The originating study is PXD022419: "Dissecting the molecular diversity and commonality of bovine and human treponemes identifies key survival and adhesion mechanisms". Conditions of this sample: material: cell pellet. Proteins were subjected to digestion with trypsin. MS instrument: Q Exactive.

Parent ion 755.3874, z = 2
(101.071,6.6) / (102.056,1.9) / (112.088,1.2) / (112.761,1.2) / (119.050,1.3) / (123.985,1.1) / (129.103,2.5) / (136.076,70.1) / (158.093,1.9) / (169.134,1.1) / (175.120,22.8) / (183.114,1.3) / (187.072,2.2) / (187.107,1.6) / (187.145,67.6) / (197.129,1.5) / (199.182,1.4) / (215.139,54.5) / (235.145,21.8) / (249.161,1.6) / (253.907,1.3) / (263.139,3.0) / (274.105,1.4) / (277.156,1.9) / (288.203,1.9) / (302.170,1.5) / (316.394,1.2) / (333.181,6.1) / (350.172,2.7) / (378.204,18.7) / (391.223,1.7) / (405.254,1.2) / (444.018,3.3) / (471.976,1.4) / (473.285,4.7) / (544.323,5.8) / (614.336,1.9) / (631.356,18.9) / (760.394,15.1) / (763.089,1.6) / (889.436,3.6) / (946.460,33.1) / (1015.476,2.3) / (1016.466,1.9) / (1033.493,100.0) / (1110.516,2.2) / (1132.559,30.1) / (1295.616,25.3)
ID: TLYVSGEESAGQIR
Reliability: 99%
Close rivals: none found
Calculated monoisotopic mass: 1508.7471 Da; Share of listed intensity explained: 94%; Protein match: DNA repair protein RadA (radA, A0AA87TFH8); Position in protein: 129-142
Explained peaks: 101.07 (immonium Q); 102.06 (immonium E); 112.09 (immonium R-NH3); 136.08 (immonium Y); 158.09 (y1-NH3); 175.12 (y1); 187.07 (int. GE); 187.11 (int. VS); 187.15 (a2); 197.13 (b2-H2O); 215.14 (b2); 235.15 (int. YV-CO); 249.16 (int. LY-CO); 263.14 (int. YV); 274.11 (int. SGE); 277.16 (int. LY); 288.20 (y2); 350.17 (int. YVS); 378.20 (b3); 473.29 (y4); 544.32 (y5); 614.34 (y6-NH3); 631.36 (y6); 760.39 (y7); 889.44 (y8); 946.46 (y9); 1015.48 (y10-H2O); 1016.47 (y10-NH3); 1033.49 (y10); 1132.56 (y11); 1295.62 (y12)